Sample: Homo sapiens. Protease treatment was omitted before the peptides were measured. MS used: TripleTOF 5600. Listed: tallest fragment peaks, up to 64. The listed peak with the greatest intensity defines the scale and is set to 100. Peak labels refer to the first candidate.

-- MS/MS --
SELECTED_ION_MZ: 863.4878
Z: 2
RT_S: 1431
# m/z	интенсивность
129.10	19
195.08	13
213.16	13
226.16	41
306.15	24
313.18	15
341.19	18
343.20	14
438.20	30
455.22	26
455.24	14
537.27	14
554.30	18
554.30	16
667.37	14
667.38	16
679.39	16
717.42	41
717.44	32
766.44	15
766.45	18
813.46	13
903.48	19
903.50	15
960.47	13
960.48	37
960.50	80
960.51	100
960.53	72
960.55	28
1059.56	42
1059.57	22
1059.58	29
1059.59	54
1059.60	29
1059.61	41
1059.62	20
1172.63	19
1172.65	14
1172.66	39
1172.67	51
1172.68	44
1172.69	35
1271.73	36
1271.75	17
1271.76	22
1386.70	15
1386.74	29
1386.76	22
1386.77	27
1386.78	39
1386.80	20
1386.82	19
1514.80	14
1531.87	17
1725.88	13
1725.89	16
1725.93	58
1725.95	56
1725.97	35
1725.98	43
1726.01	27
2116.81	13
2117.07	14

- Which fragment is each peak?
  343.20,int(SVR)
438.20,b4-NH3
455.22,b4
537.27,b5-NH3
554.30,b5
667.37,b13-H2O 2+
667.38,b6
717.42,y7
766.44,b7
903.48,y9
960.51,y10
1059.58,y11
1172.66,y12
1271.73,y13
1386.76,y14
1725.95,prec

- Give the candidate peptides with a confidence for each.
  NPKDVLVGADSVRAAIT, probability 0.99